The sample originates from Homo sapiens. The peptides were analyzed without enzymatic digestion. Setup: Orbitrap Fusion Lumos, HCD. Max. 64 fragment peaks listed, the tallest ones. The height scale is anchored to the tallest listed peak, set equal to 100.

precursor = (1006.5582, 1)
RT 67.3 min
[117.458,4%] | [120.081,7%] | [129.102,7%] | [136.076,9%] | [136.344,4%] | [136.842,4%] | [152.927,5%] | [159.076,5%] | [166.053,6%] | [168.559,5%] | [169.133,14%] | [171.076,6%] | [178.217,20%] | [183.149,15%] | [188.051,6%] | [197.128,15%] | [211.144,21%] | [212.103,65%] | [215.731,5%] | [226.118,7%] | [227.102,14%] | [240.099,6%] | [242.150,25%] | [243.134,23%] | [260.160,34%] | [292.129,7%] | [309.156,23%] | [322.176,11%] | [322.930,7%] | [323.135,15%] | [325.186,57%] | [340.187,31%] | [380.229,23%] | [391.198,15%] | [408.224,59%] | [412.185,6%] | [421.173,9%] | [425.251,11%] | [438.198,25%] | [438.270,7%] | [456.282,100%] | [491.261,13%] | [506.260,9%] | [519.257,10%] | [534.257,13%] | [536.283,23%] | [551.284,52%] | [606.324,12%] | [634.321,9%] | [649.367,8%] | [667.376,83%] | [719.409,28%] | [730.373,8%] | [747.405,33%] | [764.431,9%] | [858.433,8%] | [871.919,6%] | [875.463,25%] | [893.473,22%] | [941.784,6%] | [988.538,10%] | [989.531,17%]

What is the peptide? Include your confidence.
LPEPNPVQI
Certainty: 99%
Other contenders: none found

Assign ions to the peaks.
169.13 -> int(PV-CO), 183.15 -> a2, 197.13 -> int(PV), 211.14 -> b2, 212.10 -> int(PN), 227.10 -> int(PE), 242.15 -> y2-H2O, 260.16 -> y2, 309.16 -> int(PNP), 325.19 -> int(PVQ), 340.19 -> b3, 408.22 -> int(PNPV), 438.20 -> int(PEPN), 438.27 -> y4-H2O, 456.28 -> y4, 534.26 -> b5-NH3, 536.28 -> int(PNPVQ), 551.28 -> b5, 634.32 -> int(PEPNPV), 667.38 -> y6, 719.41 -> a7, 730.37 -> b7-NH3, 747.41 -> b7, 858.43 -> b8-NH3, 875.46 -> b8, 893.47 -> y8, 988.54 -> parent-H2O, 989.53 -> parent-NH3

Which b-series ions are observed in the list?
b2, b3, b5, b7 and b8.

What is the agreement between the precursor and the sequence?
m/z calculated: 1006.5568. Resulting error: +1.4 ppm.

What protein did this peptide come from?
Ribonucleoprotein PTB-binding 2 (RAVER2, Q9HCJ3), residues 335 to 343.